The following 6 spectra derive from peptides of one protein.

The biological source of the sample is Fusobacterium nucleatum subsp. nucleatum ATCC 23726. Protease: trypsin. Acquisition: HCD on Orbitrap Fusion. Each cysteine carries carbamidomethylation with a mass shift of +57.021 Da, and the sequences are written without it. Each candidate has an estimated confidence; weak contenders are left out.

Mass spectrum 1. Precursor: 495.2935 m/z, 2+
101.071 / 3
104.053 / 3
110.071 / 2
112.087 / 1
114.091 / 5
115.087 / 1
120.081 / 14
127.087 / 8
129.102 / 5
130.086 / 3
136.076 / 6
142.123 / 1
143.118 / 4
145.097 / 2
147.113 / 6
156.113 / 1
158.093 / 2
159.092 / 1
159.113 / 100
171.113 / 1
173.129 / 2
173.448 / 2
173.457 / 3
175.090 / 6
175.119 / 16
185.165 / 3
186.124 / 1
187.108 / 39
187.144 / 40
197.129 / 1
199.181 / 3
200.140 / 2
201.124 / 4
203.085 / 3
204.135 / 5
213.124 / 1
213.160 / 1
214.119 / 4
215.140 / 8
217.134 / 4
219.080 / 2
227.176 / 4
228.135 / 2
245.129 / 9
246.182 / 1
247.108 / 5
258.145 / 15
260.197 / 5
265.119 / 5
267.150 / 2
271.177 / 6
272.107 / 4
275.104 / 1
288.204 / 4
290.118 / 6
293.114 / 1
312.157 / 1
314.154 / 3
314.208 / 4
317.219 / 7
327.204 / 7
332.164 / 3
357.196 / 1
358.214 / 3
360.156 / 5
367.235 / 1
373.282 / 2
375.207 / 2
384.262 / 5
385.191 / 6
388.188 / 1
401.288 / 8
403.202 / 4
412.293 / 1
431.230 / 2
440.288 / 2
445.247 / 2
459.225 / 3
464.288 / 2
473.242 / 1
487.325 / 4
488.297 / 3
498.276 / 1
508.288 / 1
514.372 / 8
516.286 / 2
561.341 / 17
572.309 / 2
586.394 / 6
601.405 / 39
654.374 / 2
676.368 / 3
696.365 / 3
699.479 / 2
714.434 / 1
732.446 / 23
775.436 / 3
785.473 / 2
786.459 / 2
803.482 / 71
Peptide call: SVAMSIILR (near certain)
Fragment assignments:
104.053: immonium M
112.087: immonium R-17
143.118: VA-28 internal
158.093: y(1)-17
159.113: a(2)
171.113: VA internal
173.129: SI-28 internal
175.090: AM-28 internal
175.119: y(1)
187.108: b(2)
199.181: II-28 internal
201.124: SI internal
203.085: AM internal
219.080: MS internal
227.176: II internal
258.145: b(3)
271.177: y(2)-17
272.107: AMS-18 internal
288.204: y(2)
290.118: AMS internal
314.154: MSI-18 internal
314.208: SII internal
332.164: MSI internal
358.214: y(6)-17^2
384.262: y(3)-17
401.288: y(3)
403.202: AMSI internal
445.247: MSII internal
514.372: y(4)
601.405: y(5)
714.434: y(6)-18
732.446: y(6)
785.473: y(7)-18
786.459: y(7)-17
803.482: y(7)

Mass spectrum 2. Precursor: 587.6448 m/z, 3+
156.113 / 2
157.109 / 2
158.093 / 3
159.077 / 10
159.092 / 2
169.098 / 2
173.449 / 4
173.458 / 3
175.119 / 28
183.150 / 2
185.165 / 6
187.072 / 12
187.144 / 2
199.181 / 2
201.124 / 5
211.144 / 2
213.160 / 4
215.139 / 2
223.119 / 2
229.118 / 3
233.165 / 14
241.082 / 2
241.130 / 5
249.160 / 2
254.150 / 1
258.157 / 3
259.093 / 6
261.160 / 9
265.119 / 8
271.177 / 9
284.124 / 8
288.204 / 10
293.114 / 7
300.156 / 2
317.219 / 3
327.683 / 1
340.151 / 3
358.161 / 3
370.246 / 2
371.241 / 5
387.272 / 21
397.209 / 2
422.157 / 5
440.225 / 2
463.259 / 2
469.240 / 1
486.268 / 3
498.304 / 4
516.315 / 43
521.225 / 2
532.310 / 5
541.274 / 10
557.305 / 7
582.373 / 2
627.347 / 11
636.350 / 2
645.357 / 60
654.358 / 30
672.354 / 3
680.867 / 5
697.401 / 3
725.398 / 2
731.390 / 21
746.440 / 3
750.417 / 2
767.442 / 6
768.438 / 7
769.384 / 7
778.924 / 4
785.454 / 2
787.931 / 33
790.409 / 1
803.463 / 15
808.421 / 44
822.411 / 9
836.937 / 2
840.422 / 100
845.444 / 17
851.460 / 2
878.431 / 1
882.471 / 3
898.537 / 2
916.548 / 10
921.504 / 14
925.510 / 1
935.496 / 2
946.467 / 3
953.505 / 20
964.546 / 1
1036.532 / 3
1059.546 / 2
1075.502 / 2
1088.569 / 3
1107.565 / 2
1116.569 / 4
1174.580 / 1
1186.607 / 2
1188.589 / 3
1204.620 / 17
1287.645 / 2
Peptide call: ADLTRPADIYEEVIR (near certain)
Fragment assignments:
157.109: y(1)-18
158.093: y(1)-17
159.077: a(2)
169.098: PA internal
175.119: y(1)
185.165: VI-28 internal
187.072: b(2)
187.144: LT-28 internal
201.124: DL-28 internal
213.160: VI internal
215.139: LT internal
229.118: DL internal
241.082: EE-18 internal
258.157: TR internal
259.093: EE internal
265.119: YE-28 internal
271.177: y(2)-17
284.124: PAD internal
288.204: y(2)
293.114: YE internal
300.156: b(3)
327.683: b(6)^2
340.151: EEV-18 internal
358.161: EEV internal
370.246: y(3)-17
371.241: LTR internal
387.272: y(3)
397.209: PADI internal
422.157: YEE internal
440.225: RPAD internal
486.268: DLTR internal
498.304: y(4)-18
516.315: y(4)
521.225: DIYE internal
557.305: b(5)
627.347: y(5)-18
636.350: b(6)-18
645.357: y(5)
654.358: b(6)
672.354: y(11)-17^2
680.867: y(11)^2
697.401: a(7)
725.398: b(7)
731.390: y(12)^2
778.924: y(13)-18^2
787.931: y(13)^2
790.409: y(6)-18
808.421: y(6)
822.411: b(8)-18
836.937: y(14)-17^2
840.422: b(8)
845.444: y(14)^2
921.504: y(7)
925.510: a(9)
935.496: b(9)-18
953.505: b(9)
1036.532: y(8)
1088.569: a(10)
1107.565: y(9)
1116.569: b(10)
1186.607: y(10)-18
1204.620: y(10)

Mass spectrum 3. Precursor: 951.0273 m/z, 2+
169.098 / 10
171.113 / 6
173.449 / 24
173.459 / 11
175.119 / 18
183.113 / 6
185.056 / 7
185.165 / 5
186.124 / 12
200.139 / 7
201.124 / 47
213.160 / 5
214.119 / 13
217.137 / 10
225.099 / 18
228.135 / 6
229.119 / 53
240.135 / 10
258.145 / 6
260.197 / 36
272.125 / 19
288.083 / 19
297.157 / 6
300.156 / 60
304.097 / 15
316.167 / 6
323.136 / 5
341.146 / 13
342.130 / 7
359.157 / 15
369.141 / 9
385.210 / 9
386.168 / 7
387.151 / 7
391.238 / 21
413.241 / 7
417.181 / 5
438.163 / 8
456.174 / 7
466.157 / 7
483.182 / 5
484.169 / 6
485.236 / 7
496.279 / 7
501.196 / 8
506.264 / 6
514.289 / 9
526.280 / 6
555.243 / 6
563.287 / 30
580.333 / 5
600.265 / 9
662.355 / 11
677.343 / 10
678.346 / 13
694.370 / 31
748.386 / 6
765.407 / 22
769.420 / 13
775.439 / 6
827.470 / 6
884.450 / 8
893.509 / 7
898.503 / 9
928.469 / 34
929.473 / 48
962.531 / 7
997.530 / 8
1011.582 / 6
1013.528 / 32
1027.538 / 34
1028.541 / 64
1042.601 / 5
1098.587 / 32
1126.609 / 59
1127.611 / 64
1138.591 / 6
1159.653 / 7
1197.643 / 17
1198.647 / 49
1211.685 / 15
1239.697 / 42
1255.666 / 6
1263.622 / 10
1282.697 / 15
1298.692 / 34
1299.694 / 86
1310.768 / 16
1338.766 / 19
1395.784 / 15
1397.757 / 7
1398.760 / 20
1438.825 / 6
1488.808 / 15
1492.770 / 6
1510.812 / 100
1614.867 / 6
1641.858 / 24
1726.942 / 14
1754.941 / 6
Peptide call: DLAITLDRDILVGDMIK (near certain)
Fragment assignments:
201.124: a(2)
229.119: b(2)
260.197: y(2)
272.125: VGD internal
300.156: b(3)
304.097: GDM internal
385.210: LVGD internal
391.238: y(3)
413.241: b(4)
417.181: GDMI internal
496.279: b(5)-18
506.264: y(4)
514.289: b(5)
563.287: y(5)
580.333: y(10)^2
662.355: y(6)
775.439: y(7)
893.509: y(16)^2
898.503: b(8)
1013.528: b(9)
1126.609: b(10)
1127.611: b(10)+i
1159.653: y(10)
1239.697: b(11)
1310.768: a(12)
1338.766: b(12)
1395.784: b(13)
1488.808: y(13)
1510.812: b(14)
1641.858: b(15)
1726.942: a(16)
1754.941: b(16)

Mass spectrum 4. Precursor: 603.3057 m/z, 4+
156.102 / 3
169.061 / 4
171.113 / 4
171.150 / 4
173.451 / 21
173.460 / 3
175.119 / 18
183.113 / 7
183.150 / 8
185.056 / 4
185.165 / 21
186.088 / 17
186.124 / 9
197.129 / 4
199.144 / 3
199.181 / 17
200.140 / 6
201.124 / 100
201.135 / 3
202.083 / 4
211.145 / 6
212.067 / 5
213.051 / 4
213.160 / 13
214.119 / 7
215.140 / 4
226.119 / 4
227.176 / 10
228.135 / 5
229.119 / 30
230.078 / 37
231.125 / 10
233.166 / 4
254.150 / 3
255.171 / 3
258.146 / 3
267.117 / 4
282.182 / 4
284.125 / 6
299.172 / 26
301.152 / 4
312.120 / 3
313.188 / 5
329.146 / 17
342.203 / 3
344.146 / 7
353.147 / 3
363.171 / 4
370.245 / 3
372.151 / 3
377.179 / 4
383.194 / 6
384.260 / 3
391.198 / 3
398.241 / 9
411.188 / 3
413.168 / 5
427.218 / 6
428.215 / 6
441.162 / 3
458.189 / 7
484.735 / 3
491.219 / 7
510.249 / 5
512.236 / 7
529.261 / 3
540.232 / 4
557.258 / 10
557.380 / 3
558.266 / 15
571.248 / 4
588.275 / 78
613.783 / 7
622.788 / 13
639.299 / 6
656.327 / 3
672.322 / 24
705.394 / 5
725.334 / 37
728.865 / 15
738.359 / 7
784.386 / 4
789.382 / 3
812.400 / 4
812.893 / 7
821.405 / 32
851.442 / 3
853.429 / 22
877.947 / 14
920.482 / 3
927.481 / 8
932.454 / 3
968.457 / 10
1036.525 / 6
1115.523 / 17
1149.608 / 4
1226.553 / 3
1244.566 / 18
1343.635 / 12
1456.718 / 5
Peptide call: DLDNVVIGQIVEFDKHPNSDR (near certain)
Fragment assignments:
171.113: IG internal
171.150: VV-28 internal
175.119: y(1)
185.165: VI-28 internal
186.088: GQ internal
186.124: NV-28 internal
199.144: VV internal
201.124: a(2)
202.083: NS internal
213.160: VI internal
214.119: NV internal
229.119: b(2)
230.078: DN internal
299.172: IGQ internal
313.188: NVV internal
329.146: DNV internal
342.203: IVE internal
344.146: b(3)
363.171: y(6)^2
377.179: y(3)
391.198: FDK internal
398.241: VIGQ internal
427.218: y(7)^2
428.215: DNVV internal
441.162: b(4)-17
458.189: b(4)
484.735: y(8)^2
491.219: y(4)
529.261: a(5)
540.232: b(5)-17
557.258: b(5)
558.266: y(9)^2
571.248: y(5)-17
588.275: y(5)
613.783: y(10)-18^2
622.788: y(10)^2
639.299: b(6)-17
656.327: b(6)
672.322: y(11)^2
725.334: y(6)
728.865: y(12)^2
784.386: y(13)-17^2
812.400: y(14)-18^2
812.893: y(14)-17^2
821.405: y(14)^2
853.429: y(7)
877.947: y(15)^2
927.481: y(16)^2
968.457: y(8)
1115.523: y(9)
1149.608: b(11)-17
1226.553: y(10)-18
1244.566: y(10)
1343.635: y(11)
1456.718: y(12)

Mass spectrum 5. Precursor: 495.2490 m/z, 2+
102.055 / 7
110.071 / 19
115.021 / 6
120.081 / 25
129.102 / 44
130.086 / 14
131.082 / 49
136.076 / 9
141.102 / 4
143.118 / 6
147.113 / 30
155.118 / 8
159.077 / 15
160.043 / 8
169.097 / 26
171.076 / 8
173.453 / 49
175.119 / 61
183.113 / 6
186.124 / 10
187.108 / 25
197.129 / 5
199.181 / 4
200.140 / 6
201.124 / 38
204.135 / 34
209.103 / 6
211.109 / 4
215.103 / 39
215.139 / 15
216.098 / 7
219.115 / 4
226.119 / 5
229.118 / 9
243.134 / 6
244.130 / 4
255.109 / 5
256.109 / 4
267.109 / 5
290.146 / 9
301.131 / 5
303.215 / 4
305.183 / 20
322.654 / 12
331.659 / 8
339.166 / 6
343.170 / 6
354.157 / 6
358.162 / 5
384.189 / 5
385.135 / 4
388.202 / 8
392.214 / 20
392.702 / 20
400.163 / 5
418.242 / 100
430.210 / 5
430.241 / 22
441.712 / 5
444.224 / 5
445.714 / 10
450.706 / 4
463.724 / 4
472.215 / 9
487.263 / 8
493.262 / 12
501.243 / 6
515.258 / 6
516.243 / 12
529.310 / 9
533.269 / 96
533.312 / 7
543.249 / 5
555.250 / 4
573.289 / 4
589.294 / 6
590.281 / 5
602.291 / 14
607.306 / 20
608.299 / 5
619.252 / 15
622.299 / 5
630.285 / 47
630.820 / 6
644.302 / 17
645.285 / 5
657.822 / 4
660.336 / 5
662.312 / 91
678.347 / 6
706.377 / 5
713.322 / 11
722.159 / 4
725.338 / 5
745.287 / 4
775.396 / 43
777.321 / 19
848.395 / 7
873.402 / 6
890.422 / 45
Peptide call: VDIEDKDR (near certain)
Fragment assignments:
102.055: immonium E
175.119: y(1)
187.108: a(2)
215.103: b(2)
290.146: y(2)
322.654: y(5)-18^2
331.659: y(5)^2
358.162: DIE internal
388.202: y(6)^2
418.242: y(3)
445.714: y(7)^2
515.258: y(4)-18
516.243: y(4)-17
533.269: y(4)
644.302: y(5)-18
645.285: y(5)-17
662.312: y(5)
775.396: y(6)
873.402: y(7)-17
890.422: y(7)

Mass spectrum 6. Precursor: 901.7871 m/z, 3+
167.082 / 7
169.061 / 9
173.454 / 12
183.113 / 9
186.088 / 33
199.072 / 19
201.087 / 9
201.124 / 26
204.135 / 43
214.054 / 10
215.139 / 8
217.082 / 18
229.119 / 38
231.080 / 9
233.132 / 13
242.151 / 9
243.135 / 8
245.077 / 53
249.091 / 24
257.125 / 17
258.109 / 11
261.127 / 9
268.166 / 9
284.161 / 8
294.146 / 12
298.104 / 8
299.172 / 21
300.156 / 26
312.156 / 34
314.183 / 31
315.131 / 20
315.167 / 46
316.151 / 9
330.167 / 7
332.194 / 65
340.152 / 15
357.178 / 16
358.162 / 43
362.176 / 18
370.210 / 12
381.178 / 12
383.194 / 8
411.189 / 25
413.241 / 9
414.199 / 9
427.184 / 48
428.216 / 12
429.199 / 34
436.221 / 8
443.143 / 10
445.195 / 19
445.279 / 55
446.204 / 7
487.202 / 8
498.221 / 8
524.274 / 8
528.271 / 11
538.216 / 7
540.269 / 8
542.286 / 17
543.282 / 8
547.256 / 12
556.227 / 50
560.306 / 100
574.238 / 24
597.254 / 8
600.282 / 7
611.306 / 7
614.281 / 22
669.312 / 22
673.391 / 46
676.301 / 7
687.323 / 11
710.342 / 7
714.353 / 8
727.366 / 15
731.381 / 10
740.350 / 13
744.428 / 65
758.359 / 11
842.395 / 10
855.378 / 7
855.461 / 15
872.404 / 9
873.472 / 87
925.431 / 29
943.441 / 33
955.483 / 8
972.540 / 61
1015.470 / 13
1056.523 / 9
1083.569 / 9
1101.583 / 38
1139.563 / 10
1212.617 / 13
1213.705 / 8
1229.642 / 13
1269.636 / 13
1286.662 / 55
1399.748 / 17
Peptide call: ESIDEIANALTM(ox)IGQEVEAIDIQGK (near certain)
Fragment assignments:
183.113: SI-18 internal
186.088: AN internal
199.072: b(2)-18
201.087: EA internal
201.124: SI internal
204.135: y(2)
215.139: LT internal
217.082: b(2)
229.119: ID internal
231.080: TM(ox)-18 internal
233.132: M(ox)I-28 internal
242.151: IQ internal
243.135: EI internal
245.077: DE internal
249.091: TM(ox) internal
257.125: ANA internal
258.109: QE internal
261.127: M(ox)I internal
299.172: IAN internal
300.156: VEA internal
312.156: b(3)-18
314.183: y(3)-18
315.131: GQE internal
315.167: y(3)-17
316.151: SID internal
330.167: b(3)
332.194: y(3)
340.152: IDE-18 internal
357.178: QEV internal
358.162: IDE internal
362.176: LTM(ox) internal
370.210: IANA internal
413.241: VEAI internal
414.199: GQEV internal
427.184: b(4)-18
428.216: EIAN internal
429.199: DEIA internal
445.195: b(4)
445.279: y(4)
543.282: y(5)-17
556.227: b(5)-18
560.306: y(5)
574.238: b(5)
669.312: b(6)-18
673.391: y(6)
687.323: b(6)
740.350: b(7)-18
744.428: y(7)
758.359: b(7)
855.378: b(8)-17
855.461: y(8)-18
872.404: b(8)
873.472: y(8)
925.431: b(9)-18
943.441: b(9)
972.540: y(9)
1056.523: b(10)
1083.569: y(10)-18
1101.583: y(10)
1139.563: b(11)-18
1212.617: y(11)-17
1229.642: y(11)
1269.636: y(12)-17
1286.662: y(12)
1399.748: y(13)

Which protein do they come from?
Phenylalanine--tRNA ligase beta subunit (pheT, Q8RHB5).

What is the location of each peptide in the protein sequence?
ESIDEIANALTMIGQEVEAIDIQGK (16-40), DLDNVVIGQIVEFDKHPNSDR (41-61), VDIEDKDR (207-214), ADLTRPADIYEEVIR (454-468), DLAITLDRDILVGDMIK (713-729), SVAMSIILR (758-766).

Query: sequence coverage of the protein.
Sequence coverage: 95/798 residues, 12%.